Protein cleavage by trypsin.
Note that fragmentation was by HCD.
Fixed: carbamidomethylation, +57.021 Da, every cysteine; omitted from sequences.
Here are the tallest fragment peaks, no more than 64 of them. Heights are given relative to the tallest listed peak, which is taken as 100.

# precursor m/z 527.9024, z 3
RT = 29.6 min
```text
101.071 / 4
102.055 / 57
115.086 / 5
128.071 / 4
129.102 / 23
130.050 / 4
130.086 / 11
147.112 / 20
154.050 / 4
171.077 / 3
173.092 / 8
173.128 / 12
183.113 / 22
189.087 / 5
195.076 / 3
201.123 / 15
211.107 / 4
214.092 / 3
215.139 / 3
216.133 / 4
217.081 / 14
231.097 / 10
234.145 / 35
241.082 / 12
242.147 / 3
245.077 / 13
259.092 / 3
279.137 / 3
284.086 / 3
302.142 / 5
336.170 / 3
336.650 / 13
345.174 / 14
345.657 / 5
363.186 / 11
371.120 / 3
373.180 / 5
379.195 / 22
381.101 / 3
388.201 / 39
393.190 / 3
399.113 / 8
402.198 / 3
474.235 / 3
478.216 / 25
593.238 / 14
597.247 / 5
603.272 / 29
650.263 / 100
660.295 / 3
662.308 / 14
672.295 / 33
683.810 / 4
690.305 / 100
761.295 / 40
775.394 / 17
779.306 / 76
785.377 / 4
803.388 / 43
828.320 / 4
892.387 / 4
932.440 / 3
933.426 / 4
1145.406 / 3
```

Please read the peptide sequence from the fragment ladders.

With m/z 527.9024 and charge 3+, the precursor has a neutral mass of 1580.685 Da.

Beginning at water plus a proton (19.018), read the y ions from the C-terminus:
y1 147.112: +128.094 = K
y2 234.145: +87.033 = S
y3 363.186: +129.041 = E
y4 478.216: +115.030 = D
y5 593.238: +115.022 = D
y6 650.263: +57.025 = G
y7 779.306: +129.043 = E
y8 892.387: +113.081 = L/I
Delta mass, final y ion to intact peptide (MH+): 689.31 = a stretch of undetermined residues

b ions: N-terminus first, starting mass one proton (1.007):
b2 217.081: +216.074 = possibly D + T, or E + S (order not shown)
b3 373.180: +156.099 = R
b4 474.235: +101.055 = T
b5 603.272: +129.037 = E
b6 690.305: +87.033 = S
b7 803.388: +113.083 = L/I
b8 932.440: +129.052 = E

These singly charged ions give only part of the sequence: [216.074 Da]RTESLEGDDESK. Leu and Ile weigh the same, so both are written L.

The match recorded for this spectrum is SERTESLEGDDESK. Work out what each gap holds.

216.074 Da is SE, whose residues add up to 216.075.
The whole peptide comes to 1580.680 Da, against 1580.685 measured.

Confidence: near certain, 99%
Explained peaks: 102.055 -> immonium E | 129.102 -> y1-H2O | 130.086 -> y1-NH3 | 147.112 -> y1 | 173.092 -> y3-H2O²⁺ | 173.128 -> int(SL-CO) | 183.113 -> int(SL-H2O) | 189.087 -> a2 | 201.123 -> int(SL) | 216.133 -> y2-H2O | 217.081 -> b2 | 231.097 -> y4-NH3²⁺ | 234.145 -> y2 | 245.077 -> int(DE) | 302.142 -> b5²⁺ | 336.650 -> b6-H2O²⁺ | 345.174 -> y3-H2O | 345.657 -> b6²⁺ | 363.186 -> y3 | 373.180 -> b3 | 393.190 -> b7-H2O²⁺ | 402.198 -> b7²⁺ | 474.235 -> b4 | 478.216 -> y4 | 593.238 -> y5 | 603.272 -> b5 | 650.263 -> y6 | 662.308 -> a6 | 672.295 -> b6-H2O | 690.305 -> b6 | 761.295 -> y7-H2O | 775.394 -> a7 | 779.306 -> y7 | 785.377 -> b7-H2O | 803.388 -> b7 | 892.387 -> y8 | 932.440 -> b8